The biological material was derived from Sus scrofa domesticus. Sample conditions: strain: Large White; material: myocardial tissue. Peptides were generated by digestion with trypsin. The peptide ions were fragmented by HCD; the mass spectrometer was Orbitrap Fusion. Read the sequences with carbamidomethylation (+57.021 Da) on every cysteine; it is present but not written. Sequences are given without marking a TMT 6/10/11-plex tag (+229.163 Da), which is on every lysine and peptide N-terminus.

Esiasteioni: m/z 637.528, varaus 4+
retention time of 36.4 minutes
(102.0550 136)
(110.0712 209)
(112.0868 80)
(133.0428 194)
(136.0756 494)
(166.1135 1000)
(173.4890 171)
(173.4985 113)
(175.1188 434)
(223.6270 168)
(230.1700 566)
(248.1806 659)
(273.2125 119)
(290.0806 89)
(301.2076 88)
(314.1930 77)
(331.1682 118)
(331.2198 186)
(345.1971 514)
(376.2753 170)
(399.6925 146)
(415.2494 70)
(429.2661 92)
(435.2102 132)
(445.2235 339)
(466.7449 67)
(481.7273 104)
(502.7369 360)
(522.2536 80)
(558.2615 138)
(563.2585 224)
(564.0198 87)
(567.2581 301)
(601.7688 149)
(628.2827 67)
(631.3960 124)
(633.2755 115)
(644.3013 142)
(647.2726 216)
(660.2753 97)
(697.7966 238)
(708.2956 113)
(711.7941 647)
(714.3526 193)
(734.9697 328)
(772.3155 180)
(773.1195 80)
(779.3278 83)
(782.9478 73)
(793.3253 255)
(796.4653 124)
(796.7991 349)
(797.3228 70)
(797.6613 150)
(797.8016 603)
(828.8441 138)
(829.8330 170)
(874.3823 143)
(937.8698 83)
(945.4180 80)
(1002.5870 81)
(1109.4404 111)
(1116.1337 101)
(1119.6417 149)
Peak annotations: {"y1": 175.1188, "y2": 331.2198, "y2²⁺": 166.1135, "y3²⁺": 223.6270, "y8²⁺": 481.7273, "y9²⁺": 563.2585, "y12²⁺": 772.3155, "y13²⁺": 829.8330, "y17³⁺": 734.9697, "b1": 345.1971, "b3²⁺": 331.1682, "b5²⁺": 445.2235, "b6²⁺": 502.7369, "b7²⁺": 567.2581, "b8²⁺": 647.2726, "b9²⁺": 711.7941, "b10²⁺": 793.3253, "b11²⁺": 828.8441, "y2-NH3": 314.1930, "y4-NH3": 558.2615, "y6-NH3": 714.3526, "y7-NH3": 874.3823, "y8-NH3": 945.4180, "b3-NH3": 644.3013, "prec-NH3⁴⁺": 633.2755, "int(EC)": 290.0806, "imm. E": 102.0550, "imm. R-NH3": 112.0868, "imm. C(cam)": 133.0428, "imm. Y": 136.0756, "tag ion": 230.1700}
Putative IDs: {"DCRLDDECEYACGVEDRR": "secure, 99%"}
Modifications: only the fixed ones; Cleavages seen: 12 of 17; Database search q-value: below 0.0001; Stretches of unproven order: C2-R3, L4-D5, C12-E15